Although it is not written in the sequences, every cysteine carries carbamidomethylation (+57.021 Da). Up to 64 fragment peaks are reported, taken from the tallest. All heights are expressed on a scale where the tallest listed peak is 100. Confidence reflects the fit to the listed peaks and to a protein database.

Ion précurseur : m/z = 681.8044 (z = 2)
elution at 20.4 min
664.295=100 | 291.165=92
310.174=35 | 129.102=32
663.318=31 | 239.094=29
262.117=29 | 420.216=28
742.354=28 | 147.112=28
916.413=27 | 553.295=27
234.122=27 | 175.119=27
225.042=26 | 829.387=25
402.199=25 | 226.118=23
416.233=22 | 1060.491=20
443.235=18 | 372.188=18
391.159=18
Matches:
1. AGSSGSSSGGGGAGPGGR	probable, 90%
Modified residues: none; Formula: C50H83N21O24; Calculated monoisotopic mass: 1361.5920 Da; Intensity explained: 17%; Bonds covered: 5 of 17; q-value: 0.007; Observed mass: 1361.594 Da; Residues whose order the peaks leave open: A1-S6, G9-A13, G14-G17
Fragment matches:
* 175.119 = y1
* 443.235 = y5
* 742.354 = y10
* 829.387 = y11
* 916.413 = y12

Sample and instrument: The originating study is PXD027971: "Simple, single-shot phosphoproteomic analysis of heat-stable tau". Organisms in this study: Macaca mulatta and Rattus norvegicus. Conditions of this sample: material: dorsolateral prefrontal cortex; time: 25.3 years of age; age group: aged; extract: heat-stable fraction, total lysate (unenriched). Peptides were generated by digestion with trypsin. Spectra were acquired on Q Exactive.